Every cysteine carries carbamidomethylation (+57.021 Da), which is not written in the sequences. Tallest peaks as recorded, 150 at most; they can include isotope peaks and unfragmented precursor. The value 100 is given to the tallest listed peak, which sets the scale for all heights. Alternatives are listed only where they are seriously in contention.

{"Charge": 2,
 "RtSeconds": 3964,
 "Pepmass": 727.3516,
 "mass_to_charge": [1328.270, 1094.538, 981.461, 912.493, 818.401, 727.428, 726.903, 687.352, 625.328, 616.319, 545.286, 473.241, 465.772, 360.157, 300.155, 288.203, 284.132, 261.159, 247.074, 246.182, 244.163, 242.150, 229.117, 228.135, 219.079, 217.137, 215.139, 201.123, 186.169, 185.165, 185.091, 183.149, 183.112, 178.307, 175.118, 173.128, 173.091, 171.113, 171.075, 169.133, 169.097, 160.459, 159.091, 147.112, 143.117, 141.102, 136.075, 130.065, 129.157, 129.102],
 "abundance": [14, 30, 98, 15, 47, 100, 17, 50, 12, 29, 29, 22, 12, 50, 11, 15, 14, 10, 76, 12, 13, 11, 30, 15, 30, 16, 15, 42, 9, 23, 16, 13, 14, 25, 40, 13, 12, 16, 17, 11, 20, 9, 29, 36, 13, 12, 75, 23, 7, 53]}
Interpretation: DMLLYMAAPWSR (99%)
Modifications: none | Molecular formula: C66H100N16O17S2 | Theoretical neutral mass: 1452.6894 Da | Error: -0.5 ppm | Precursor neutral mass: 1452.689 Da | Residues whose order the peaks leave open: D1-M2, P9-S11
Peak assignments: y1 at 175.118, y4 at 545.286, y5 at 616.319, y6 at 687.352, y7 at 818.401, y8 at 981.461, y9 at 1094.538, b2 at 247.074, b3 at 360.157, b4 at 473.241, a2 at 219.079, int AP-CO at 141.102, int AP at 169.097, imm(Y) at 136.075, imm(W) at 159.091

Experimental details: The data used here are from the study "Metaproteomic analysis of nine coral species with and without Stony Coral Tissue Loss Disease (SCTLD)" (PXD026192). Sample conditions: organism: Dichocoenia stokesii; material: coral nubbin (tissue with skeleton). Proteins were proteolysed with trypsin. The spectra were recorded on Orbitrap Fusion Lumos.